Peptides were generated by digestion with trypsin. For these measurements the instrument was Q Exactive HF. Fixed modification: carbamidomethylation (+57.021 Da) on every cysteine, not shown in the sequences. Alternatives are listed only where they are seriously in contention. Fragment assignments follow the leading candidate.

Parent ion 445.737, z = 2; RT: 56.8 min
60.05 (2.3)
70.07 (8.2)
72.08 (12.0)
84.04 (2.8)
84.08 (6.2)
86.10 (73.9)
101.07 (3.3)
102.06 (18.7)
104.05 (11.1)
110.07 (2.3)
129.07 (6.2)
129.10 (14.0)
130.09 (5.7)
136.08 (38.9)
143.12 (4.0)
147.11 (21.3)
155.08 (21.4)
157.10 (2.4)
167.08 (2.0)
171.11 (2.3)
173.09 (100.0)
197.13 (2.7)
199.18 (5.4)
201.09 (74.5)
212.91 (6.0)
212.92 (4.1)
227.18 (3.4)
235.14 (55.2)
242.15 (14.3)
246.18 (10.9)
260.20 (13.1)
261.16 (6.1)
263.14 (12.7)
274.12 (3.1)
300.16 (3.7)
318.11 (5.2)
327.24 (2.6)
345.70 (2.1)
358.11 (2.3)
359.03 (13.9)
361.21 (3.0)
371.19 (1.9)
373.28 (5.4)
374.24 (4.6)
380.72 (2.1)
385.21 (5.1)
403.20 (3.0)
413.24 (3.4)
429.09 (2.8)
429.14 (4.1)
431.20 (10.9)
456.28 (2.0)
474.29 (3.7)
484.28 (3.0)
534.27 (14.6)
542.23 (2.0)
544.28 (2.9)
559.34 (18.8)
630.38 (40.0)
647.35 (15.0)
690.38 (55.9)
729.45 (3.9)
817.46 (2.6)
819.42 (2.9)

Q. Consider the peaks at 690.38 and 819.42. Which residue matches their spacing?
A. The gap equals 129.04 and corresponds to glutamate (E), which has a residue mass of 129.04.

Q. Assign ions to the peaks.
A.
147.11: y1 +K
260.20: y2 +I
373.28: y3 +L
559.34: y5 +DA
690.38: y6 +M
345.70: y6²⁺
819.42: y7 +E
201.09: b2 +AE
129.10: y1-H2O
130.09: y1-NH3
429.14: b4-H2O
173.09: a2
199.18: int. LI-CO
227.18: int. LI
300.16: int. DAL
318.11: int. MDA
413.24: int. DALI
431.20: int. MDAL
84.04: immonium E-H2O
84.08: immonium K-NH3
86.10: immonium L/I
102.06: immonium E
104.05: immonium M

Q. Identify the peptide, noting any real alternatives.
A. AEMDALIK
Reliability: 0.99
Apparently also in the isolation window: AGLLCLNK [z=2] - b2 129.07, b3 242.15, y2 261.16, y3 374.24, y4 534.27, y5 647.35, y7 817.46